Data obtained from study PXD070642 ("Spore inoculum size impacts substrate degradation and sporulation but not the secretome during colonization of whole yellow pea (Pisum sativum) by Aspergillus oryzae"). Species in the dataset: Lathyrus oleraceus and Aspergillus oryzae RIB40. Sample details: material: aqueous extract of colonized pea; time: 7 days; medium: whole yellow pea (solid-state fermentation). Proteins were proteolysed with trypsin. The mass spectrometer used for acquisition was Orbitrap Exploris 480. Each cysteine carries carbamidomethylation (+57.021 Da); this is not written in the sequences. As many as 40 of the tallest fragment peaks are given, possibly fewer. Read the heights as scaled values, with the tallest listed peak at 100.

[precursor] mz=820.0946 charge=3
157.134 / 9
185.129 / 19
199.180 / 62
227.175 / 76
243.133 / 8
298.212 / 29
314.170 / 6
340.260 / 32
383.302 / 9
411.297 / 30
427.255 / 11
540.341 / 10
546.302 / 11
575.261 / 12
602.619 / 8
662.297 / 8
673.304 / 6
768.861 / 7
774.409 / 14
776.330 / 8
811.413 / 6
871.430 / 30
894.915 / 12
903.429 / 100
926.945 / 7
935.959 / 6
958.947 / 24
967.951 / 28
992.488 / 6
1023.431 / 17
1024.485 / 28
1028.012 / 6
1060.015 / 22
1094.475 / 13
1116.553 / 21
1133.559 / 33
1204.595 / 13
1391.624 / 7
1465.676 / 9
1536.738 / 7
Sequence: LLLAIEPTAANM(+15.99)APFDLDRNEK [99%]
Mods: oxidation on M12 | Molecular formula: C108H176N28O35S | Theoretical neutral mass: 2457.2574 Da | Cleavages seen: 11 of 21
Explained peaks:
- y(16)++, 903.43
- b(2)+, 227.18
- a(2)+, 199.18
- y(9)+, 1133.56
- b(3)+, 340.26
- b(4)+, 411.30
- y(7)-H2O+, 871.43
- internal-LLA, 298.21
- y(18)++, 1024.49
- y(17)++, 967.95
- y(17)-H2O++, 958.95
- y(19)++, 1060.02
- y(20)++, 1116.55
- internal-LA, 185.13
- y(6)+, 774.41
- y(10)+, 1204.60
- y(16)-NH3++, 894.92
- internal-LAIE, 427.26
- y(4)+, 546.30
- internal-LA-CO, 157.13
- a(4)+, 383.30
- y(12)+, 1465.68
- internal-IE, 243.13
- y(13)++, 768.86
- y(18)-CH4SO++, 992.49
- internal-AIE, 314.17
- y(19)-CH4SO++, 1028.01